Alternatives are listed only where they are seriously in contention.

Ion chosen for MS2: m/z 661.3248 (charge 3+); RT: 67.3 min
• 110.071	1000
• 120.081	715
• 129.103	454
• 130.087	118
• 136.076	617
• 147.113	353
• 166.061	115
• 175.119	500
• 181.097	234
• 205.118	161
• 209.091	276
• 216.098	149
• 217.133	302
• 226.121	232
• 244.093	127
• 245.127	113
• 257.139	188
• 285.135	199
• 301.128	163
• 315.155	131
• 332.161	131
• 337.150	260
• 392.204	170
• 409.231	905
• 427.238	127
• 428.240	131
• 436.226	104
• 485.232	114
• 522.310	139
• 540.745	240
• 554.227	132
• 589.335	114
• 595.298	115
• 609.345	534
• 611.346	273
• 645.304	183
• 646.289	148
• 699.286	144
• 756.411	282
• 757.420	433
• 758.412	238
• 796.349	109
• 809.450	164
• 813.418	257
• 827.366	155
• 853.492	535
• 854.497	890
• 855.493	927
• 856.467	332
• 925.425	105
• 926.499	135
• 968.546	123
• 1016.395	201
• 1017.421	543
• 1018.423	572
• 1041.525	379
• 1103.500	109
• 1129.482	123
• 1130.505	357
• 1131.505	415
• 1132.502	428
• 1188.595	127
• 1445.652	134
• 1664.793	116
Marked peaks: 175.119 y1, 409.231 y3, 205.118 y3++, 522.310 y4, 609.345 y5, 756.411 y6, 427.238 y7++, 209.091 b2, 337.150 b3, 1016.395 b8, 1129.482 b9, 392.204 y3-NH3, 181.097 a2, 332.161 int. PFS, 110.071 Imm-H, 120.081 Imm-F, 136.076 Imm-Y
Sequence: (pyro)-EPQDTYHYLPFSLPHR (0.65)

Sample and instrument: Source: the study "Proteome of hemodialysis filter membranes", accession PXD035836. This one is from Homo sapiens. Recorded for this sample: material: hemodialysis membrane eluate; clinical group: end stage renal disease; treatment: hemodialysis; extract: chaotropic buffer elution; time: day 5; method: Orbitrap Exploris 480 with FAIMS. The enzyme used for digestion was trypsin. Peptide fragmentation: HCD.